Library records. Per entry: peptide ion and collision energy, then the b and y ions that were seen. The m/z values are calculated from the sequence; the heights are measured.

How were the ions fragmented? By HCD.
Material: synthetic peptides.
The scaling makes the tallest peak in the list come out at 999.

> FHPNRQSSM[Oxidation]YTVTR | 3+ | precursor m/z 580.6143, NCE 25
175.119	4 (y1)
285.135	321 (b2)
320.177	1 (y5^2)
326.669	1 (b5^2)
382.187	2 (b3)
434.215	1 (b7^2)
437.210	3 (y7^2)
476.283	3 (y4)
477.731	3 (b8^2)
551.248	7 (b9^2)
622.806	3 (y10^2)
639.346	5 (y5)
679.828	11 (y11^2)
728.354	999 (y12^2)
783.362	2 (b13^2)
786.381	2 (y6)
796.884	2 (y13^2)
873.413	15 (y7)

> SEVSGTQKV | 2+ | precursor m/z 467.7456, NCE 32
118.086	20 (y1)
217.082	999 (b2)
246.181	188 (y2)
310.174	6 (y6^2)
316.150	80 (b3)
359.708	19 (y7^2)
374.240	47 (y3)
403.182	21 (b4)
475.287	49 (y4)
532.309	161 (y5)
561.251	6 (b6)
619.341	602 (y6)
718.409	458 (y7)
847.452	13 (y8)

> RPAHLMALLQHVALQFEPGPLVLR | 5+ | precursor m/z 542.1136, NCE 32
175.119	65 (y1)
231.632	21 (b4^2)
288.174	101 (b5^2)
288.203	34 (y2)
299.208	264 (y5^2)
325.198	9 (b3)
327.719	16 (y6^2)
353.694	71 (b6^2)
376.245	471 (y7^2)
387.271	117 (y3)
389.213	123 (b7^2)
423.573	125 (b11^3)
445.755	87 (b8^2)
456.596	164 (b12^3)
462.257	86 (b4)
480.275	463 (b13^3)
500.355	106 (y4)
502.297	42 (b9^2)
517.970	167 (b14^3)
560.656	149 (b15^3)
566.326	90 (b10^2)
575.341	40 (b5)
597.408	294 (y5)
609.679	13 (b16^3)
634.856	226 (b11^2)
654.430	343 (y6)
670.390	32 (y12^2)
684.390	255 (b12^2)
706.382	11 (b6)
711.406	15 (y19^3)
719.909	572 (b13^2)
751.482	999 (y7)
776.451	383 (b14^2)
840.480	437 (b15^2)
880.525	10 (y8)
890.503	25 (b8)
914.014	41 (b16^2)
978.535	16 (b17^2)
1003.587	21 (b9)
1131.646	73 (b10)
1268.704	10 (b11)

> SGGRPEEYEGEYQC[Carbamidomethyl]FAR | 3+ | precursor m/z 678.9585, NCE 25
145.061	32 (b2)
175.119	147 (y1)
246.156	225 (y2)
277.131	46 (y4^2)
292.643	14 (b6^2)
341.160	102 (y5^2)
357.164	100 (b7^2)
358.183	112 (b4)
393.224	278 (y3)
422.692	441 (y6^2)
438.696	263 (b8^2)
487.213	31 (y7^2)
503.217	460 (b9^2)
515.724	131 (y8^2)
531.728	251 (b10^2)
553.255	961 (y4)
580.245	55 (y9^2)
584.279	118 (b6)
596.249	505 (b11^2)
661.777	34 (y10^2)
677.781	149 (b12^2)
681.314	967 (y5)
713.321	620 (b7)
741.810	112 (b13^2)
821.826	58 (b14^2)
839.346	18 (y13^2)
844.377	999 (y6)
876.385	584 (b8)
930.878	15 (b16^2)
945.907	47 (y15^2)
973.420	173 (y7)
974.418	80 (y16^2)
1005.427	614 (b9)
1030.441	802 (y8)
1062.449	307 (b10)
1159.484	179 (y9)
1191.491	636 (b11)
1322.547	24 (y10)
1354.555	109 (b12)
1482.613	23 (b13)

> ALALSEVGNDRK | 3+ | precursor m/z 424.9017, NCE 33
147.113	128 (y1)
185.128	852 (b2)
256.166	106 (b3)
295.156	40 (y5^2)
303.214	237 (y2)
344.690	194 (y6^2)
409.212	97 (y7^2)
418.241	55 (y3)
452.728	646 (y8^2)
509.270	321 (y9^2)
532.284	127 (y4)
544.788	387 (y10^2)
589.305	999 (y5)
601.330	37 (y11^2)
688.374	626 (y6)
817.416	265 (y7)
904.448	906 (y8)

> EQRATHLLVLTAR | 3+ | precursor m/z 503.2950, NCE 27
175.119	202 (y1)
246.156	59 (y2)
347.204	177 (y3)
362.180	782 (b6^2)
414.210	49 (b3)
418.722	999 (b7^2)
460.288	557 (y4)
475.264	592 (b8^2)
524.799	212 (b9^2)
559.356	988 (y5)
586.294	103 (b5)
672.440	859 (y6)
723.353	478 (b6)
785.524	186 (y7)
836.437	95 (b7)

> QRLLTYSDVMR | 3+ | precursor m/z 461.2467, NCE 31
175.119	301 (y1)
199.629	20 (b3^2)
203.118	17 (y3^2)
256.171	25 (b4^2)
260.631	9 (y4^2)
285.167	86 (b2)
304.147	10 (y5^2)
306.159	189 (y2)
306.695	41 (b5^2)
385.679	24 (y6^2)
398.251	182 (b3)
405.228	470 (y3)
489.256	27 (b8^2)
511.335	355 (b4)
520.255	448 (y4)
607.287	999 (y5)
612.383	477 (b5)
770.350	296 (y6)
775.446	104 (b6)
862.478	18 (b7)
871.398	70 (y7)
977.505	31 (b8)

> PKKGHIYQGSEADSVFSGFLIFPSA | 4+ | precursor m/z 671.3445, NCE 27
177.087	44 (y2)
274.140	673 (y3)
318.184	47 (b8^3)
421.208	424 (y4)
500.248	72 (b14^3)
611.304	92 (b17^3)
613.320	45 (b11^2)
647.376	58 (y6)
679.334	50 (b19^3)
706.352	110 (b13^2)
717.029	64 (b20^3)
749.868	536 (b14^2)
799.402	999 (b15^2)
872.936	231 (b16^2)
916.452	49 (b17^2)
944.963	179 (b18^2)
1018.497	284 (b19^2)
1075.039	362 (b20^2)
1085.567	64 (y10)
1131.581	143 (b21^2)

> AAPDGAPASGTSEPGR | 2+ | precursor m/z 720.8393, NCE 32
143.081	18 (b2)
175.119	26 (y1)
240.134	34 (b3)
329.193	104 (y3)
412.183	92 (b5)
479.733	136 (y10^2)
483.220	106 (b6)
515.252	24 (y11^2)
601.276	28 (y13^2)
649.802	405 (y14^2)
703.337	80 (y7)
790.369	96 (y8)
861.406	94 (y9)
958.459	999 (y10)
1029.496	29 (y11)
1086.517	86 (y12)
1201.544	82 (y13)
1298.597	23 (y14)

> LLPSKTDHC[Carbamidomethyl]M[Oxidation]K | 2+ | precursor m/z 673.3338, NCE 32
147.113	58 (y1)
227.175	54 (b2)
511.723	69 (y8^2)
560.250	999 (y9^2)
616.792	102 (y10^2)
1022.439	70 (y8)
1119.492	210 (y9)

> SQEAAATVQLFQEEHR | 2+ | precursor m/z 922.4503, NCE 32
175.119	194 (y1)
216.098	630 (b2)
312.178	218 (y2)
345.140	499 (b3)
416.178	313 (b4)
441.220	133 (y3)
487.215	205 (b5)
558.252	129 (b6)
570.263	160 (y4)
698.322	230 (y5)
750.384	56 (y13^2)
845.390	490 (y6)
958.474	450 (y7)
1086.533	999 (y8)
1185.601	663 (y9)
1286.649	963 (y10)
1357.686	840 (y11)
1428.723	449 (y12)
1499.760	228 (y13)
1628.803	74 (y14)

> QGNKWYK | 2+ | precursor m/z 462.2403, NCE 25
147.113	999 (y1)
310.176	453 (y2)
398.211	86 (y6^2)
496.255	377 (y3)
738.393	66 (y5)
777.368	251 (b6)
795.415	363 (y6)

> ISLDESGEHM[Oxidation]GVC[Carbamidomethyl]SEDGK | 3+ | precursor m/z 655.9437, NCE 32
147.113	148 (y1)
201.123	766 (b2)
204.134	689 (y2)
319.161	341 (y3)
429.234	41 (b4)
448.204	82 (y4)
535.236	211 (y5)
568.229	155 (y10^2)
661.261	145 (y12^2)
695.266	325 (y6)
704.777	367 (y13^2)
769.298	347 (y14^2)
794.335	49 (y7)
826.812	773 (y15^2)
851.356	756 (y8)
883.354	701 (y16^2)
926.870	999 (y17^2)
998.392	122 (y9)
1135.451	97 (y10)
1321.515	47 (y12)
1408.547	39 (y13)

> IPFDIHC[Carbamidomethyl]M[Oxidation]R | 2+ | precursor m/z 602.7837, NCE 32
175.119	144 (y1)
211.144	728 (b2)
310.126	36 (y4^2)
366.668	34 (y5^2)
424.181	96 (y6^2)
473.239	132 (b4)
482.185	103 (y3)
497.715	132 (y7^2)
546.242	999 (y8^2)
619.244	261 (y4)
732.328	133 (y5)
847.355	243 (y6)
994.423	183 (y7)
1091.476	120 (y8)